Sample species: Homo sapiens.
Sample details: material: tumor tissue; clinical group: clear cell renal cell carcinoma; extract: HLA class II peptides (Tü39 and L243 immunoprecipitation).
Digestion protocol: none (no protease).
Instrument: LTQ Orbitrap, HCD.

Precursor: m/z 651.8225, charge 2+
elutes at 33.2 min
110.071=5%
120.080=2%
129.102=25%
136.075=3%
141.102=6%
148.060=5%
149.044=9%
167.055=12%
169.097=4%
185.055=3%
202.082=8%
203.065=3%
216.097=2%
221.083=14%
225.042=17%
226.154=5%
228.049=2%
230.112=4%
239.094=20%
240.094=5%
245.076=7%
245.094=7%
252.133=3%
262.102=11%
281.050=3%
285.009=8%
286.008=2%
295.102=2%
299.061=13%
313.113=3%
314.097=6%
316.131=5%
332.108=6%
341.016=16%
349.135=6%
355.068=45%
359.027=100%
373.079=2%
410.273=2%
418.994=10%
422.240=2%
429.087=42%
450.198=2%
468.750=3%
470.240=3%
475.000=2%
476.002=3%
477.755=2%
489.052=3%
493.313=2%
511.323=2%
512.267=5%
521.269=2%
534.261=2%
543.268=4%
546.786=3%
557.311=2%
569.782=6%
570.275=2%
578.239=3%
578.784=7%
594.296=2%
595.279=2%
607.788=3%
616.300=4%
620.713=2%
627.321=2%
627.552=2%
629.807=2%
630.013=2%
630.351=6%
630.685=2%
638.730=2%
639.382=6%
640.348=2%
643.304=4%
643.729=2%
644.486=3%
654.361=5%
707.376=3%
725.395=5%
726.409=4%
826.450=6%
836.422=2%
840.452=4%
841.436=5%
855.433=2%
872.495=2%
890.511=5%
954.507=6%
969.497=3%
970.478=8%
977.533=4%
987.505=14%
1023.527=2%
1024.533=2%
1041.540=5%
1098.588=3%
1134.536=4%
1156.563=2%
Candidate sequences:
* APM(ox)PKLATQSNE: 99%
PTMs: oxidation on M3 | Matched intensity: 25% | Bonds covered: 9 of 11 | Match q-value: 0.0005 | Source protein: Heat shock protein beta-1 (HSPB1, P04792) | Location: 167-178 | Neutral mass: 1301.630 Da | Stretches of unproven order: P4-L6
Fragment assignments:
ion	m/z
a2	141.102
y1	148.060
b2	169.097
y2-17	245.076
b3-64	252.133
y2	262.102
b3	316.131
y3-17	332.108
y3	349.135
int(PKLA)	410.273
b9-18^2	468.750
int(PM(ox)PK)	470.240
b9^2	477.755
int(PKLAT)	511.323
b10-18^2	512.267
b10^2	521.269
b11-17^2	569.782
y5	578.239
y11-17^2	607.788
y11^2	616.300
int(PKLATQ)	639.382
precursor-17^2	643.304
b6	654.361
b7	725.395
b8	826.450
b9-64	890.511
b9	954.507
y9-18	969.497
y9-17	970.478
b10-64	977.533
y9	987.505
b10-18	1023.527
b10-18 iso1	1024.533
b10	1041.540
y10	1134.536